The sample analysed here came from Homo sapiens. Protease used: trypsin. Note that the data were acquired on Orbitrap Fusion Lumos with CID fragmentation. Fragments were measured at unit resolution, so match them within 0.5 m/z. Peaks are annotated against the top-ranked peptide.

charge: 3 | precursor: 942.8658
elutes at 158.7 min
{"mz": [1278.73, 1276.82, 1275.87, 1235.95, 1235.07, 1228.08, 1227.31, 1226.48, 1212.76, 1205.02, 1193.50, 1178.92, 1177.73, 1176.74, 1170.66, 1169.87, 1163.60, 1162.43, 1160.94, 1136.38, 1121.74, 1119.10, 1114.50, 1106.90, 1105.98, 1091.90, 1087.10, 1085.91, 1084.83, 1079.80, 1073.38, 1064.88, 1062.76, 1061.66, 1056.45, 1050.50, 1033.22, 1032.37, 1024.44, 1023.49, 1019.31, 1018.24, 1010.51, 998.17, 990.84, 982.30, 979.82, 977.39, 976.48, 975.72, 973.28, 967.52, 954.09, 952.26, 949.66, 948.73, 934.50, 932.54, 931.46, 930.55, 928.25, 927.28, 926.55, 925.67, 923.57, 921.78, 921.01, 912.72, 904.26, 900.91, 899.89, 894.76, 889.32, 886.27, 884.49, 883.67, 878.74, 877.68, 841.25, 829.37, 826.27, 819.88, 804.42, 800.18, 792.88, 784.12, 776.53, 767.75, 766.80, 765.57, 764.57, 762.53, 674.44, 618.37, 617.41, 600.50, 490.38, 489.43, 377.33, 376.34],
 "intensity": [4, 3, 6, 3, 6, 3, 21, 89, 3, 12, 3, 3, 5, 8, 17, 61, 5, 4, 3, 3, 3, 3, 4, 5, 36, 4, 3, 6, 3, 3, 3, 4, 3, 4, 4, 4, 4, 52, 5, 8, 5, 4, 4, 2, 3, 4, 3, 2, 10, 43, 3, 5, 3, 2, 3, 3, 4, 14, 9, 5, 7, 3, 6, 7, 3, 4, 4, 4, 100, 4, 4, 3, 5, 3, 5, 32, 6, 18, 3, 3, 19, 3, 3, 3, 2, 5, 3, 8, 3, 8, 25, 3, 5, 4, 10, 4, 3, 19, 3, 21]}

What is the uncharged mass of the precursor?
The value is 2825.576 Da, the product of (m/z − 1.00728) and 3.

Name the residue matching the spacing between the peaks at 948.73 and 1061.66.
The peaks are 112.93 apart, matching leucine or isoleucine (L/I) with residue mass 113.08.

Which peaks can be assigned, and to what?
376.34	y1 +K(tmt)
489.43	y2 +L
617.41	y3 +Q
764.57	y4 +F
877.68	y5 +I
948.73	y6 +A
1061.66	y7 +I
1176.74	y8 +D
1275.87	y9 +V
1278.73	b10
826.27	b13^2+ +SWV
883.67	b14^2+ +D
975.72	b16^2+ +IA
1032.37	b17^2+ +I
1105.98	b18^2+ +F
1169.87	b19^2+ +Q
1226.48	b20^2+ +L
767.75	b12-H2O^2+
377.33	y1 13C
490.38	y2 13C
618.37	y3 13C
878.74	y5 13C
1062.76	y7 13C
1177.73	y8 13C
1276.82	y9 13C

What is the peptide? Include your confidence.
{"(tmt)-HNAVNATLIDSWVDIAIFQLK(tmt)": "99%"}

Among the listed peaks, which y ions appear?
y1, y2, y3, y4, y5, y6, y7, y8 and y9.

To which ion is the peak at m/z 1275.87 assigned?
The ion y9 accounts for m/z 1275.87: the last 9 residues (VDIAIFQLK), charge 1+.

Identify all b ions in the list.
b10, b13, b14, b16, b17, b18, b19 and b20.